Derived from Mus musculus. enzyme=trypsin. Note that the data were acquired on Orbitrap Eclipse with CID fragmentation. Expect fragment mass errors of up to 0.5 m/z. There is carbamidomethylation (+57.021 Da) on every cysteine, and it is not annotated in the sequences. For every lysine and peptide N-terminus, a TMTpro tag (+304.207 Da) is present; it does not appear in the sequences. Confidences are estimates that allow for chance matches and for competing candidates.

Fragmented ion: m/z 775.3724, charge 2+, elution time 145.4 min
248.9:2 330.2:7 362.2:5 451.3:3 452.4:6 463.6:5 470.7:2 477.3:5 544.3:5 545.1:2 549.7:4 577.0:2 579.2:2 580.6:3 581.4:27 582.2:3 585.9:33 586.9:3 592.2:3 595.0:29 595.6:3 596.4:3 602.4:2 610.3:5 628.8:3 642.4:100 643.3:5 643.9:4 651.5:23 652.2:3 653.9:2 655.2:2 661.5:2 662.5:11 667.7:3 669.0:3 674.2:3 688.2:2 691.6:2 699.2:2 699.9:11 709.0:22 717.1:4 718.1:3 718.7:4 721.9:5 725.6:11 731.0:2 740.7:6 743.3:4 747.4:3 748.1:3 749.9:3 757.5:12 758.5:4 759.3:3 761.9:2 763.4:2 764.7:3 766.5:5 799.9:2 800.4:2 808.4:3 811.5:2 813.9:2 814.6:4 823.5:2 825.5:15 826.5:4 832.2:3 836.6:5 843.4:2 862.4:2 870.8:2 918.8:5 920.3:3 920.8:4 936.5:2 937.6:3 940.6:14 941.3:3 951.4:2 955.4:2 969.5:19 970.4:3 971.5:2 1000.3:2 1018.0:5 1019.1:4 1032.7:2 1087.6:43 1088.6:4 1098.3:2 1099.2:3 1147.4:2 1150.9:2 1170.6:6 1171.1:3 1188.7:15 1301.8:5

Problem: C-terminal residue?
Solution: Aspartate, written D.

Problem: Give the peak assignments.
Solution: 362.2 y3 +LDD; 610.3 y5 +FT; 969.5 y8 +PFD; 452.4 b1 +F; 581.4 b2 +E; 825.5 b4 +PF; 940.6 b5 +D; 1087.6 b6 +F; 1188.7 b7 +T; 1301.8 b8 +L; 951.4 y8-H2O; 1170.6 b7-H2O; 826.5 b4 iso1; 970.4 y8 iso1; 1088.6 b6 iso1

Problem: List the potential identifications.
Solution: FEPFDFTLDD
Chance of being right: 0.99

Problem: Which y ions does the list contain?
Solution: y3, y5 and y8.

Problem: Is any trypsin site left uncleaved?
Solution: None.

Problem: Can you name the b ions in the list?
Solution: b1, b2, b4, b5, b6, b7 and b8.

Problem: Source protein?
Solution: CWF19-like protein 1 (Cwf19l1, Q8CI33), residues 528 to 537.